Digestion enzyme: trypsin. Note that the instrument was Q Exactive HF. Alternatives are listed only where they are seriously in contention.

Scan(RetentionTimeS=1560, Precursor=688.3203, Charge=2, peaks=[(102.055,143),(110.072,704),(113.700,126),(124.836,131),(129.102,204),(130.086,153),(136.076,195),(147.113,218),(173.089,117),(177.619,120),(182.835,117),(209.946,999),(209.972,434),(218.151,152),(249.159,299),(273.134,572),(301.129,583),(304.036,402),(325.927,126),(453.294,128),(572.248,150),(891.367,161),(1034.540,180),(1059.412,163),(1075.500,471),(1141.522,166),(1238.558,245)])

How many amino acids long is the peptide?
It has 12 residues.

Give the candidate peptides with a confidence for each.
HYAEAWGEDVAK
Probability: 0.99
Other candidates: none found

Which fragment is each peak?
  102.055 E immonium
  110.072 H immonium
  129.102 y1-H2O
  130.086 y1-NH3
  136.076 Y immonium
  147.113 y1
  218.151 y2
  273.134 a2
  301.129 b2
  572.248 b5
  1059.412 b9
  1075.500 y10
  1238.558 y11

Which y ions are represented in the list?
y1, y2, y10 and y11.